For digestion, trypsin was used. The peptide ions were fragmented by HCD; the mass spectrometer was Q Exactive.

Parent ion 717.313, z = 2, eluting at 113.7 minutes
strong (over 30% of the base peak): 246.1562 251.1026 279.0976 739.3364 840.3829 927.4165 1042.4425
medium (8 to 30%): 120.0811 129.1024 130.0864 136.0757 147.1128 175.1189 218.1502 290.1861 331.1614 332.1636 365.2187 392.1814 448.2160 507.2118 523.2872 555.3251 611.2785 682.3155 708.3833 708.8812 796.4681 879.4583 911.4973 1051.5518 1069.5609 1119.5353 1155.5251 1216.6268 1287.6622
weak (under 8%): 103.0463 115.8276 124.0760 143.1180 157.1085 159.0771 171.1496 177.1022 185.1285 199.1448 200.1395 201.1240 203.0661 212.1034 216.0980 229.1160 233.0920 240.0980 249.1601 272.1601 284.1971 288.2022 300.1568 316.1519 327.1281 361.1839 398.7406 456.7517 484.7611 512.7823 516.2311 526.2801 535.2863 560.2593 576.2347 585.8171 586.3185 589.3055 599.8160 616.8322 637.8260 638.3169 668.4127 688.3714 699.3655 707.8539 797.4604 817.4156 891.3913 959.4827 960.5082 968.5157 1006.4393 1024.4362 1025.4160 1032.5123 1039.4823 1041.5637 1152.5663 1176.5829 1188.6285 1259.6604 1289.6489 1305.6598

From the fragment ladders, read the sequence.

A precursor at m/z 717.313 with charge 2+ means a neutral mass of 1432.611 Da.

y-ion series, C-terminus onward, starting at 19.018 (water plus a proton):
y1 175.1189: +156.1011 = R
y2 246.1562: +71.0373 = A
y3 361.1839: +115.0277 = D
y4 448.2160: +87.0321 = S
y5 611.2785: +163.0625 = Y
y6 682.3155: +71.0370 = A
y7 739.3364: +57.0209 = G
y8 840.3829: +101.0465 = T
y9 927.4165: +87.0336 = S
y10 1042.4425: +115.0260 = D
y11 1155.5251: +113.0826 = L/I
MH+ minus the last y ion: 278.09 = a gap (could be D + Y, or F + M, or M + M(+15.99), in either order)

Beginning at a proton (1.007), read the b ions from the N-terminus:
b2 279.0976: +278.0903 = a gap (could be D + Y, or F + M, or M + M(+15.99), in either order)
b3 392.1814: +113.0838 = L/I
b4 507.2118: +115.0304 = D

Sequence with mass gaps: [278.0903 Da]LDSTGAYSDAR. Any L could be I.

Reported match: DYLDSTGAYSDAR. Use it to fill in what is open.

278.0903 = DY (calculated 278.090)
Total: 1432.611 Da calculated, 1432.611 Da from the precursor.

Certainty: 99%
Labelled peaks: 136.08 immonium Y; 157.11 y1-H2O; 159.08 int TG; 175.12 y1; 201.12 int LD-CO; 203.07 int DS; 229.12 int LD; 246.16 y2; 251.10 a2; 279.10 b2; 316.15 int LDS; 361.18 y3; 392.18 b3; 448.22 y4; 507.21 b4; 576.23 b5-H2O; 611.28 y5; 682.32 y6; 739.34 y7; 840.38 y8; 927.42 y9; 1024.44 y10-H2O; 1025.42 y10-NH3; 1042.44 y10; 1155.53 y11